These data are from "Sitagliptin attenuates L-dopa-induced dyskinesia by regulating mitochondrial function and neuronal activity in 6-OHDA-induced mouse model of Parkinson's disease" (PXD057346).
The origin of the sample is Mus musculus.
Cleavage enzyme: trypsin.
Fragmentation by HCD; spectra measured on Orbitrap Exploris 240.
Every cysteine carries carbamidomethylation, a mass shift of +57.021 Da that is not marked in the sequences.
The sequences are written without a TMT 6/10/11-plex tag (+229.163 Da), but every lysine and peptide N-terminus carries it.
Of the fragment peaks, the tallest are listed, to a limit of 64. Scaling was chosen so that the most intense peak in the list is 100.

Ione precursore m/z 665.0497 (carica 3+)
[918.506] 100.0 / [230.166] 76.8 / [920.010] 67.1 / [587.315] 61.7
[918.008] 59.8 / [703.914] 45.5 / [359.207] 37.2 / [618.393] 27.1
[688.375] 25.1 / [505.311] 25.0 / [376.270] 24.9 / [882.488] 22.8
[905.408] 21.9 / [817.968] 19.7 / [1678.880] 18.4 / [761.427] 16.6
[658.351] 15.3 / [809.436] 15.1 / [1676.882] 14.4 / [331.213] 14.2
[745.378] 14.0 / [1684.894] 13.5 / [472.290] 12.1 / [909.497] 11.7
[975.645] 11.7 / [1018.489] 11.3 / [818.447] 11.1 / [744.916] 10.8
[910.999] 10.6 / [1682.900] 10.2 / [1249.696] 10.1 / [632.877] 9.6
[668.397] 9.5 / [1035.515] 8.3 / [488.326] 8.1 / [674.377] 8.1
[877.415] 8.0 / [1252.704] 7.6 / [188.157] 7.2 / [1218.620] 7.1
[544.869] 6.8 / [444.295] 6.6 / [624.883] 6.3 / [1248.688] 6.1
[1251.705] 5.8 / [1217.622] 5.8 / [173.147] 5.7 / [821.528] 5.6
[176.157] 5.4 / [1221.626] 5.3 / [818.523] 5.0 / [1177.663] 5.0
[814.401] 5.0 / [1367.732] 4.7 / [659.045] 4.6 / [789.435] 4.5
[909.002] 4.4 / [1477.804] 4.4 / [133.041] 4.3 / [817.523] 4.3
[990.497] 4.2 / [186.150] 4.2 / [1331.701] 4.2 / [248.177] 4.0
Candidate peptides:
  EIDASCIKIEK: very strong
Modifications: only the fixed ones
Elemental formula: C79[13C]12H156N17[15N]3O26S
Theoretical neutral mass: 1992.1534 Da
Mass error: -13.1 ppm
Explained intensity: 53%
Cleavages seen: 10 of 10
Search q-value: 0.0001
Protein: Ephrin type-A receptor 4 (Epha4, Q03137)
Residues: 615-625
Annotation:
[918.506] 100.0 = ? / [230.166] 76.8 = intact tag / [920.010] 67.1 = ? / [587.315] 61.7 = b3
[918.008] 59.8 = ? / [703.914] 45.5 = y8 2+ / [359.207] 37.2 = b1 / [618.393] 27.1 = y3
[688.375] 25.1 = b8 2+ / [505.311] 25.0 = y2 / [376.270] 24.9 = y1 / [882.488] 22.8 = ?
[905.408] 21.9 = b6 / [817.968] 19.7 = y10 2+ / [1678.880] 18.4 = ? / [761.427] 16.6 = y9 2+
[658.351] 15.3 = b4 / [809.436] 15.1 = b10 2+ / [1676.882] 14.4 = ? / [331.213] 14.2 = a1
[745.378] 14.0 = b5 / [1684.894] 13.5 = ? / [472.290] 12.1 = b2 / [909.497] 11.7 = ?
[975.645] 11.7 = y4 / [1018.489] 11.3 = b7 / [818.447] 11.1 = ? / [744.916] 10.8 = b9 2+
[910.999] 10.6 = ? / [1682.900] 10.2 = ? / [1249.696] 10.1 = ? / [632.877] 9.6 = ?
[668.397] 9.5 = y7 2+ / [1035.515] 8.3 = ? / [488.326] 8.1 = y4 2+ / [674.377] 8.1 = ?
[877.415] 8.0 = a6 / [1252.704] 7.6 = ? / [188.157] 7.2 = ? / [1218.620] 7.1 = ?
[544.869] 6.8 = y5 2+ / [444.295] 6.6 = a2 / [624.883] 6.3 = y6 2+ / [1248.688] 6.1 = ?
[1251.705] 5.8 = ? / [1217.622] 5.8 = ? / [173.147] 5.7 = ? / [821.528] 5.6 = ?
[176.157] 5.4 = ? / [1221.626] 5.3 = ? / [818.523] 5.0 = ? / [1177.663] 5.0 = ?
[814.401] 5.0 = ? / [1367.732] 4.7 = ? / [659.045] 4.6 = prec-H2O 3+ / [789.435] 4.5 = ?
[909.002] 4.4 = ? / [1477.804] 4.4 = ? / [133.041] 4.3 = imm C(cam) / [817.523] 4.3 = ?
[990.497] 4.2 = a7 / [186.150] 4.2 = ? / [1331.701] 4.2 = ? / [248.177] 4.0 = ?